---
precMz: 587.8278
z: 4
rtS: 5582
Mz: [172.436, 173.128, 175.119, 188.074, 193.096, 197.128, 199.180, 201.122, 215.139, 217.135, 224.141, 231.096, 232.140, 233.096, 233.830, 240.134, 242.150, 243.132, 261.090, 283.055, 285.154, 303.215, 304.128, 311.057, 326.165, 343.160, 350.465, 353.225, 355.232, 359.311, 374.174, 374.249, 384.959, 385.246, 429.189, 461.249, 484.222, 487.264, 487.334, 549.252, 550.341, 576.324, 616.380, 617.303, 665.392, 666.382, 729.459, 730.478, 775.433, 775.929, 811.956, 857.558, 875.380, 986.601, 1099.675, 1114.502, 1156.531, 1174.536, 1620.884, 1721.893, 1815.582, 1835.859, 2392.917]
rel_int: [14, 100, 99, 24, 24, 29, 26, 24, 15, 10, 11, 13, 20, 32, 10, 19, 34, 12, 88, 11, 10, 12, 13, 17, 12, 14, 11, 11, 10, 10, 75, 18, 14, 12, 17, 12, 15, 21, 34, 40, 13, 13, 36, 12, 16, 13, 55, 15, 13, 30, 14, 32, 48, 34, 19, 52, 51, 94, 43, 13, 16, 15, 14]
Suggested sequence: MEIIQIAGYTELEKLEIAKR, 99%
Mods: none; Molecular formula: C105H178N26O32S; Calculated monoisotopic mass: 2347.2821 Da; Mass error: -0.0 ppm; Intensity explained: 41%; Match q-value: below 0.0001; Protein's organism: Priestia megaterium; Measured neutral mass: 2347.282 Da; Residues the ladder does not order: M1-E2, Q5-I6, G8-Y9, T10-E11
Fragment annotation: {"y1": 175.119, "a2": 233.096, "internal-IAG": 242.150, "b2": 261.090, "y2": 303.215, "internal-IIQ": 355.232, "b3": 374.174, "y3": 374.249, "b4": 487.264, "y4": 487.334, "y9++": 550.341, "y5": 616.380, "y11++": 665.392, "y6": 729.459, "y13++": 775.433, "y7": 857.558, "y8": 986.601, "y9": 1099.675, "y14": 1620.884}

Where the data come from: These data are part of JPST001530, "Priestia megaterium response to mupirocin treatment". The sample was sourced from Priestia megaterium NBRC 15308 = ATCC 14581. Sample details: strain: NBRC 15308 (ATCC 14581). The protease here was trypsin. Spectra were acquired on Q Exactive.